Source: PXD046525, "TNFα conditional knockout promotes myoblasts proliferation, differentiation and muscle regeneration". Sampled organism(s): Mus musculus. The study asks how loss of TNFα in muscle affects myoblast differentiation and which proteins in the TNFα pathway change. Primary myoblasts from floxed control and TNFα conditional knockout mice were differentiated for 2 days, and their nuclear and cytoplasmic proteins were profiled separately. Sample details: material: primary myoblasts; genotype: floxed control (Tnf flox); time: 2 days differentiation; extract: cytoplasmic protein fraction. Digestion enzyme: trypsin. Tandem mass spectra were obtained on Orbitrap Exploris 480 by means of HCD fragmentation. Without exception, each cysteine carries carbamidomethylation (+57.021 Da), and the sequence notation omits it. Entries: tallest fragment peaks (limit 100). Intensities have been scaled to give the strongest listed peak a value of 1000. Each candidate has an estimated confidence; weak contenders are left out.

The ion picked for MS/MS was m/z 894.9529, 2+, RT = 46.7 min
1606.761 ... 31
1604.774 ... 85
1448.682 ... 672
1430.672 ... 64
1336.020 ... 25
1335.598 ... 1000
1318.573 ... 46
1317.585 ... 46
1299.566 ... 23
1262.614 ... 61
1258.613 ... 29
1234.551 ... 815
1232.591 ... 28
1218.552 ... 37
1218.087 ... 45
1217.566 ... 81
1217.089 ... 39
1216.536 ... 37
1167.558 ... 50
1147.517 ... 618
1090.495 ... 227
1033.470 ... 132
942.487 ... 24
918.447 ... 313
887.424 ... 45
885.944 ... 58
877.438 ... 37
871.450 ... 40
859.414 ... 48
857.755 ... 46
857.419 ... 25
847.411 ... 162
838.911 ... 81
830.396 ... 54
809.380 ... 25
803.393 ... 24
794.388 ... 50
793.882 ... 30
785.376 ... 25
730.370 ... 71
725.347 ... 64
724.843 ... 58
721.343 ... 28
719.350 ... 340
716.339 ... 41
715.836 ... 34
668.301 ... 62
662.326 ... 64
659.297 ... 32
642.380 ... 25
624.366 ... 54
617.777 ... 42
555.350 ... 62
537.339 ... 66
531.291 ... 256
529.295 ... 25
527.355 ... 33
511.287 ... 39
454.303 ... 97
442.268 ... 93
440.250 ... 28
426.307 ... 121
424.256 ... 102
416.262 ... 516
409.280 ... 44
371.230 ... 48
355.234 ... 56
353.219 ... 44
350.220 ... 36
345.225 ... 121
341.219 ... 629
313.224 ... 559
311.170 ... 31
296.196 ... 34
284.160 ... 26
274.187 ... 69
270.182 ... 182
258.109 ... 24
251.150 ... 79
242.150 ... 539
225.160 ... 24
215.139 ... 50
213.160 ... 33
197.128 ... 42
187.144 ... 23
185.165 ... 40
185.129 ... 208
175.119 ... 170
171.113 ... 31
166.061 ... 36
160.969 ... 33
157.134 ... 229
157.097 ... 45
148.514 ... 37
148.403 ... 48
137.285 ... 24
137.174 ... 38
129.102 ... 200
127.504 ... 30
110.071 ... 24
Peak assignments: int(GV-CO) = 129.102, int(GV) = 157.097, a2 = 157.134, int(IG) = 171.113, y1 = 175.119, b2 = 185.129, int(VL-CO) = 185.165, int(LT-CO) = 187.144, int(LT-H2O) = 197.128, int(VL) = 213.160, int(LT) = 215.139, b3 = 242.150, int(N(deam)AA) = 258.109, int(IGV) = 270.182, y2 = 274.187, a4 = 313.224, b4 = 341.219, y3 = 345.225, int(GVLT) = 371.230, y4 = 416.262, a5 = 426.307, b5 = 454.303, a6 = 527.355, y5 = 531.291, b6-H2O = 537.339, b6 = 555.350, y13²⁺ = 617.777, b7-H2O = 624.366, b7 = 642.380, y14-H2O²⁺ = 659.297, y6 = 662.326, y14²⁺ = 668.301, y15-H2O²⁺ = 715.836, y15-H2O²⁺ M+1 = 716.339, y7 = 719.350, y15²⁺ = 724.843, y15²⁺ M+1 = 725.347, y17-H2O²⁺ = 793.882, y17-H2O²⁺ M+1 = 794.388, y8 = 847.411, b10 = 871.450, precursor-H2O²⁺ = 885.944, y9 = 918.447, b11 = 942.487, y10 = 1033.470, y11 = 1090.495, y12 = 1147.517, y13-H2O = 1216.536, y13 = 1234.551, b14 = 1258.613, y14-H2O = 1317.585, y14-NH3 = 1318.573, y14 = 1335.598, y15-H2O = 1430.672, y15 = 1448.682, y17 = 1604.774
Likeliest peptide: AIGVLTSGGDAQGMN(deam)AAVR
Confidence: 99%
Competing matches: -
Chemical formula: C73H125N23O27S
Error: +4.3 ppm
Bonds covered: 17 of 18
Neutral mass: 1787.891 Da